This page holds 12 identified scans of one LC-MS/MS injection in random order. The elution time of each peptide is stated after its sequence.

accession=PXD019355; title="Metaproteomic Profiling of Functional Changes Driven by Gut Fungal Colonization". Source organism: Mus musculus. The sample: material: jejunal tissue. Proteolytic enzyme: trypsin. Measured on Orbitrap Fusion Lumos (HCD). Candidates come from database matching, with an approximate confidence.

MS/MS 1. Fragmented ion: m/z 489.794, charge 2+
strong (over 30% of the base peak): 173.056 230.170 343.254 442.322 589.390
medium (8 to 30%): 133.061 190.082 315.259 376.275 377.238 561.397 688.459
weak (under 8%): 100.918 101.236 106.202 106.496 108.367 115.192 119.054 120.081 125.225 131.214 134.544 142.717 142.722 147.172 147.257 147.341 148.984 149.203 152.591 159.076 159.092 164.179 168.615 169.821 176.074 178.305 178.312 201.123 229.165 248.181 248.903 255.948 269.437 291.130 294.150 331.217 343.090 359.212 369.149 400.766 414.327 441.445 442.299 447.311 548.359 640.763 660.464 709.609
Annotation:
120.081 F immonium
133.061 y1
159.076 int TG
173.056 y2-NH3
190.082 y2
201.123 int VT
230.170 whole tag
291.130 y3
315.259 a1
343.254 b1
414.327 a2
442.322 b2
561.397 a3
589.390 b3
660.464 a4
688.459 b4
What it could be:
* [TMT6plex]-IVFVTGN: 0.95
RT (min): 102.2

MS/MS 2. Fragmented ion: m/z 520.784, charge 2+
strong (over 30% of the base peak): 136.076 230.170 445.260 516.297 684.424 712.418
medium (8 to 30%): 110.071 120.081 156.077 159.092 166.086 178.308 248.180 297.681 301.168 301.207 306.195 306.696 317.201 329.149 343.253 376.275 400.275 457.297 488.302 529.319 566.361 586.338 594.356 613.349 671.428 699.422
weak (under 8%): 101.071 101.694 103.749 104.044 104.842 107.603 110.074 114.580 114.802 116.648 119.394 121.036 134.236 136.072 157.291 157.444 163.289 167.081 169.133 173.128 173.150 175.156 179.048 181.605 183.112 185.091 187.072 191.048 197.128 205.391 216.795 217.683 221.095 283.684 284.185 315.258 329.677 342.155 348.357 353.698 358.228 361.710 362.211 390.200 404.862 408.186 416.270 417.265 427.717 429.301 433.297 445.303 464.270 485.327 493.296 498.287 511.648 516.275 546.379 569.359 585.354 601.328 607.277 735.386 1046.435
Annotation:
101.071 Q immonium
120.081 F immonium
136.076 Y immonium
166.086 y1
230.170 whole tag
317.201 b1
329.149 y2
417.265 a2
445.260 b2
488.302 a3
498.287 b3-H2O
516.297 b3
585.354 a4
613.349 b4
684.424 a5
712.418 b5
What it could be:
* [TMT6plex]-SQAPVYF: 0.95
RT (min): 86.6

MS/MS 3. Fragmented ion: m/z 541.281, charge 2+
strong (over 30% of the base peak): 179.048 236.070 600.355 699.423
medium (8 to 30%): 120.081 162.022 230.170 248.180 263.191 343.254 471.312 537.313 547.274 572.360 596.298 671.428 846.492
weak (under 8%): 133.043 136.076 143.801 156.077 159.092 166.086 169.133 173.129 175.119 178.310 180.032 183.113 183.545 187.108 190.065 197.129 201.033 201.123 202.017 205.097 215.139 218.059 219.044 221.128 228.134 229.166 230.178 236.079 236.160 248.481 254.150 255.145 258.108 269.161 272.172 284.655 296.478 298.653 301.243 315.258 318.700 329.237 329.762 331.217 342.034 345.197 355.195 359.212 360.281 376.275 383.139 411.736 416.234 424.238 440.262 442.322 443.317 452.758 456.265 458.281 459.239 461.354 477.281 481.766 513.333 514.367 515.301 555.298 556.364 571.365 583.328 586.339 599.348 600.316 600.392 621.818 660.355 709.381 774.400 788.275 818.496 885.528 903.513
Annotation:
120.081 F immonium
133.043 C(cam) immonium
179.048 y1
205.097 int FG
218.059 y2-H2O
230.170 whole tag
236.070 y2
258.108 int QE
315.258 a1
343.254 b1
383.139 y3
443.317 a2
471.312 b2
572.360 a3
583.328 b3-NH3
600.355 b3
671.428 a4
699.423 b4
818.496 a5
846.492 b5
903.513 b6
What it could be:
* [TMT6plex]-LQEVFGC[Carbamidomethyl]: 0.98
RT (min): 103.3

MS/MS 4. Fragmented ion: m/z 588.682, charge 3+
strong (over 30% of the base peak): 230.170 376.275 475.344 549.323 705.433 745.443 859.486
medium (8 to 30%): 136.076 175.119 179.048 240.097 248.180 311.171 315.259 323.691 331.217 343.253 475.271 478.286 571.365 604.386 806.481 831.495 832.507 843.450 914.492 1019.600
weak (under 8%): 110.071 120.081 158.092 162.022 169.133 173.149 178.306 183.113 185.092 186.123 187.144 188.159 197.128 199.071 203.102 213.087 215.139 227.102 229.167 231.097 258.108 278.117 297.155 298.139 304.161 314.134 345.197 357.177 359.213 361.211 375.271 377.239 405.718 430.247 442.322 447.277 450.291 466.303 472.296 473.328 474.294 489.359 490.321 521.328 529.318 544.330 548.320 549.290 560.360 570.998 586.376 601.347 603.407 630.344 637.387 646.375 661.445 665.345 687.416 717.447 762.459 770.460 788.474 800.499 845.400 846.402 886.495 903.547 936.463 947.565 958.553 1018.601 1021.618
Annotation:
120.081 F immonium
169.133 int PV-CO
185.092 int TT-H2O
197.128 int PV
203.102 int TT
213.087 int TE-H2O
230.170 whole tag
231.097 int TE
311.171 int PVN
331.217 b1
376.275 y1
450.291 a2
475.344 y2
478.286 b2
521.328 a3
549.323 b3
586.376 y3-H2O
604.386 y3
646.375 b4
687.416 y4-H2O
705.433 y4
717.447 a5
745.443 b5
788.474 y5-H2O
806.481 y5
831.495 a6
859.486 b6
958.553 b7
1019.600 y7
What it could be:
* [TMT6plex]-TFAPVNVTTEVK[TMT6plex]: 0.99
RT (min): 86.3

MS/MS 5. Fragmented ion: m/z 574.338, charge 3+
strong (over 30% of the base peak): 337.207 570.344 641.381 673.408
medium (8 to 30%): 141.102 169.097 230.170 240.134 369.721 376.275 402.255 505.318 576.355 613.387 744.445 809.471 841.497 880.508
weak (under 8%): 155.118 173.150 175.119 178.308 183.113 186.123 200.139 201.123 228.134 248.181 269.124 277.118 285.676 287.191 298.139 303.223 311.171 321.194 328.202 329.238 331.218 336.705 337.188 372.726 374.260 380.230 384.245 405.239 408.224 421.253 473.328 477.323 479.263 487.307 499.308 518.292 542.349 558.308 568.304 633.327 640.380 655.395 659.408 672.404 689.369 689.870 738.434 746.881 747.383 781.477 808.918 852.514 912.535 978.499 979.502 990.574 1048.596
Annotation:
141.102 int AP-CO
169.097 int AP
230.170 whole tag
240.134 int APA
298.139 int PAE
303.223 a1
311.171 int APAA
328.202 y4-H2O++
331.218 b1
337.188 int PAAP
337.207 y4++
372.726 y5++
374.260 a2
376.275 y1
384.245 b2-H2O
402.255 b2
408.224 int PAAPA
421.253 y6++
479.263 int PAAPAA
487.307 y2-H2O
499.308 b3
505.318 y2
542.349 a4
570.344 b4
576.355 y3
613.387 a5
641.381 b5
655.395 y4-H2O
673.408 y4
738.434 b6
744.445 y5
781.477 a7
809.471 b7
841.497 y6
852.514 a8
880.508 b8
912.535 y7
1048.596 b10
What it could be:
* [TMT6plex]-TAPAAPAAPAPAEK[TMT6plex]: 0.99
RT (min): 51.7

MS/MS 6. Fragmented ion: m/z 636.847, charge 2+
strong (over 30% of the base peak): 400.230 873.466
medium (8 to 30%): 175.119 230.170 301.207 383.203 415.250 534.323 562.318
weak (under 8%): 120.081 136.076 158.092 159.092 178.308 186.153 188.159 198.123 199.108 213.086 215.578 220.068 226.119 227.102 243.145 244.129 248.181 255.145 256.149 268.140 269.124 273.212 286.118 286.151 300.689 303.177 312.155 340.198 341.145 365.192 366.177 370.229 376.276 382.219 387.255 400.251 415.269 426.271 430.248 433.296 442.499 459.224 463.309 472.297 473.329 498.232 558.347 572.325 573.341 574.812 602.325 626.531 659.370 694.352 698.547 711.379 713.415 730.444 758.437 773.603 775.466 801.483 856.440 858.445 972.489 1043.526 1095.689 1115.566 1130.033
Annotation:
120.081 F immonium
158.092 y1-NH3
175.119 y1
198.123 int PQ-CO
213.086 int DP
226.119 int PQ
230.170 whole tag
273.212 a1
286.151 y2-NH3
301.207 b1
303.177 y2
312.155 int PVD
341.145 int DPQ
382.219 y3-H2O
383.203 y3-NH3
387.255 a2
400.230 y3
415.250 b2
459.224 int FPVD
498.232 y4-NH3
534.323 a3
562.318 b3
659.370 b4
694.352 y6-NH3
711.379 y6
730.444 a5
758.437 b5
856.440 b6-NH3
858.445 y7
873.466 b6
972.489 y8
What it could be:
* [TMT6plex]-ANFPVDPQR: 0.99
RT (min): 55.1

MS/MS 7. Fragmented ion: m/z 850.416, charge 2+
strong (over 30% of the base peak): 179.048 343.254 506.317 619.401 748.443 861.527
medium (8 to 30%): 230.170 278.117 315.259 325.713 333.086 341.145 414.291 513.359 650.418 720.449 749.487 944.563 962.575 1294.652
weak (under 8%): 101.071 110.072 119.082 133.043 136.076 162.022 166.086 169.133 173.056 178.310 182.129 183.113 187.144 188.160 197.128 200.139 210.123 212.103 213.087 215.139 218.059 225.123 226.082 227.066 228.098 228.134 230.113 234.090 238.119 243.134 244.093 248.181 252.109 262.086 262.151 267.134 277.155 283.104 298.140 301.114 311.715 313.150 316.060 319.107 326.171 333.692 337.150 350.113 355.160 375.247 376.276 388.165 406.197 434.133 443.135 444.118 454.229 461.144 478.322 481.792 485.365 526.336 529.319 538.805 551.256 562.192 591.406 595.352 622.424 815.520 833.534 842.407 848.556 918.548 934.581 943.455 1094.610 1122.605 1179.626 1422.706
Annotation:
101.071 Q immonium
133.043 C(cam) immonium
136.076 Y immonium
173.056 int GD
179.048 y1
187.144 int LT-CO
197.128 int LT-H2O
200.139 int QV-CO
215.139 int LT
218.059 int C[Carbamidomethyl]G
225.123 int LE-H2O
228.134 int QV
230.170 whole tag
234.090 int TC[Carbamidomethyl]-CO
243.134 int LE
244.093 int DQ
262.086 int TC[Carbamidomethyl]
277.155 int YL
278.117 y2
301.114 int GDQ
315.259 a1
319.107 int TC[Carbamidomethyl]G
333.086 int C[Carbamidomethyl]GD
343.254 b1
388.165 y3-H2O
406.197 int YLE
434.133 int TC[Carbamidomethyl]GD
461.144 int C[Carbamidomethyl]GDQ
478.322 a2
506.317 b2
591.406 a3
619.401 b3
720.449 a4
748.443 b4
833.534 a5
861.527 b5
934.581 a6
944.563 b6-H2O
962.575 b6
1094.610 a7
1122.605 b7
1179.626 b8
1294.652 b9
1422.706 b10
What it could be:
* [TMT6plex]-LYLELTC[Carbamidomethyl]GDQVC[Carbamidomethyl]: 0.99
RT (min): 119.2

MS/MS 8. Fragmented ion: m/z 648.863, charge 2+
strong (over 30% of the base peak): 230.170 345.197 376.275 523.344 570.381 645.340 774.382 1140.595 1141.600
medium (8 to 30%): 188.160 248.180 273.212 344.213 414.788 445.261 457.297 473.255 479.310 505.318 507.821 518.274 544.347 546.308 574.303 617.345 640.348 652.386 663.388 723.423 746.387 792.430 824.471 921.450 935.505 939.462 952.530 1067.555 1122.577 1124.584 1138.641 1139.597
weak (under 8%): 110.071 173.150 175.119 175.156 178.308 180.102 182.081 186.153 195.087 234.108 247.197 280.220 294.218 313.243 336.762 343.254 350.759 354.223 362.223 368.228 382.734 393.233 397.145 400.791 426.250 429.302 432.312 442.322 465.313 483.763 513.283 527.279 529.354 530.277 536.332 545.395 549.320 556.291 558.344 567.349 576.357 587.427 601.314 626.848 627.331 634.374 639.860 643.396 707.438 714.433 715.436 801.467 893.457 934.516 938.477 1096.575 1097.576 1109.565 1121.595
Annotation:
230.170 whole tag
345.197 b1
376.275 y1
445.261 a2
473.255 b2
523.344 y2
546.308 a3
556.291 b3-H2O
574.303 b3
617.345 a4
627.331 b4-H2O
634.374 y3-H2O
639.860 parent-H2O++
640.348 parent-NH3++
645.340 b4
652.386 y3
723.423 y4
746.387 a5
774.382 b5
824.471 y5
893.457 a6
921.450 b6
934.516 y6-H2O
935.505 y6-NH3
952.530 y6
What it could be:
* [TMT6plex]-DQTAEFK[TMT6plex]: 0.99
RT (min): 45.5

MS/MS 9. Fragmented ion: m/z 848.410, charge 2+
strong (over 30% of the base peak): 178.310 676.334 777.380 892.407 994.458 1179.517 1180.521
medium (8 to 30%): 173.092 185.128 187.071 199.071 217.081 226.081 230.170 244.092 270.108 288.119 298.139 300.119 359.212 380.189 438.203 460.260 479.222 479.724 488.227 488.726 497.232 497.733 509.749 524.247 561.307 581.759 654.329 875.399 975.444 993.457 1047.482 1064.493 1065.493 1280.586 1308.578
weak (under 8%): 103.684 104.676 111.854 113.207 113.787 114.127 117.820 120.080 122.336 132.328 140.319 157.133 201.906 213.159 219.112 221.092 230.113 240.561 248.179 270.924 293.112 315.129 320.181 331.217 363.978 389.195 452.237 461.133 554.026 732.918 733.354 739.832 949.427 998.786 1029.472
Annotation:
230.170 whole tag
270.108 int DTA-H2O
288.119 int DTA
315.129 int ADQ
331.217 a1
359.212 b1
460.260 b2
561.307 b3
676.334 b4
777.380 b5
892.407 b6
975.444 b7-H2O
993.457 b7
1064.493 b8
1179.517 b9
What it could be:
* [TMT6plex]-ETTDTDTADQVIAS: 0.99
RT (min): 64.4

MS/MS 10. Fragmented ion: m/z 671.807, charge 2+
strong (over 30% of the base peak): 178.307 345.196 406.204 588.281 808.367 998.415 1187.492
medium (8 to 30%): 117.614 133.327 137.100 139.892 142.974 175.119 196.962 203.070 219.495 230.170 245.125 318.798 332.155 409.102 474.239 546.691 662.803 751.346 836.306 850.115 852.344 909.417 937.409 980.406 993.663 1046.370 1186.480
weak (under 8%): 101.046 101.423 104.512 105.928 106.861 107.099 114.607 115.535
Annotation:
175.119 y1
230.170 whole tag
245.125 y2-NH3
332.155 y3-NH3
345.196 b1
406.204 y4
474.239 b2
588.281 b3
662.803 parent-H2O++
751.346 b4
808.367 b5
852.344 y8-NH3
909.417 a6
937.409 b6
980.406 y9-H2O
998.415 y9
What it could be:
* [TMT6plex]-DENYGEGSSR: 0.99
RT (min): 15.4

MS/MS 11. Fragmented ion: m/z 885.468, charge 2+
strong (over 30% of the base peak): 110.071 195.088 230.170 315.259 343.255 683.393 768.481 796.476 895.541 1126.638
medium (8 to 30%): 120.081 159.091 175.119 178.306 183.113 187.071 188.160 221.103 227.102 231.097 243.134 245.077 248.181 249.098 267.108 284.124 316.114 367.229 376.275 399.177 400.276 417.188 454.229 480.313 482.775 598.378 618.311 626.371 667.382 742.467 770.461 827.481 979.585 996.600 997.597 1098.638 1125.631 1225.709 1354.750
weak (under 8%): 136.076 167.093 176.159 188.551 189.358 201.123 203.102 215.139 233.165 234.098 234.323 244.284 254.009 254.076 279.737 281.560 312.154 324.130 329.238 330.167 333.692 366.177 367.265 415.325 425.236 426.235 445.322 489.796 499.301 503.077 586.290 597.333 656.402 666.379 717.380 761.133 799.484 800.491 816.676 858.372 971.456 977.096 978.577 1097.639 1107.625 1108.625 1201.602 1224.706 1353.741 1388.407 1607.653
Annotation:
110.071 H immonium
120.081 F immonium
230.170 whole tag
284.124 int GPE
312.154 int VTE-H2O
315.259 a1
324.130 int EHG
330.167 int VTE
343.255 b1
366.177 int VEH
399.177 y4-H2O
400.276 b2
417.188 y4
598.378 a4
626.371 b4
683.393 b5
768.481 a6
796.476 b6
895.541 b7
978.577 b8-H2O
996.600 b8
1097.639 a9
1098.638 a9 13C
1107.625 b9-H2O
1108.625 b9-H2O 13C
1125.631 b9
1224.706 b10
1225.709 b10 13C
1353.741 b11
What it could be:
* [TMT6plex]-IGPEGLVTEVEHGGF: 0.99
RT (min): 115.2

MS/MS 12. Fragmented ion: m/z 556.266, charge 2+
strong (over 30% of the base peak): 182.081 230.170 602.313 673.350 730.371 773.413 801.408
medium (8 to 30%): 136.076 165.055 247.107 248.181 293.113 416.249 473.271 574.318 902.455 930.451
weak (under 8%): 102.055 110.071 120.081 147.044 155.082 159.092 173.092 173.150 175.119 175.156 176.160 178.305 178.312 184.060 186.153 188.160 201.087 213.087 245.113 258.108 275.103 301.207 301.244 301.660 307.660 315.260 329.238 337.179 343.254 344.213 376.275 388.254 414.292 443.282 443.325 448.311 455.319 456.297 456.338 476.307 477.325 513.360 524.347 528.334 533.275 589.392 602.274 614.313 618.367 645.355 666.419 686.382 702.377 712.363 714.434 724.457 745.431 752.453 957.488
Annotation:
102.055 E immonium
136.076 Y immonium
159.092 W immonium
173.092 int EA-CO
182.081 y1
201.087 int EA
230.170 whole tag
258.108 int GEA
293.113 y2-H2O
388.254 a1
416.249 b1
473.271 b2
574.318 a3
602.313 b3
645.355 a4
673.350 b4
702.377 a5
712.363 b5-H2O
730.371 b5
773.413 a6
801.408 b6
902.455 a7
930.451 b7
What it could be:
* [TMT6plex]-WGEAGAEY: 0.99
RT (min): 77.7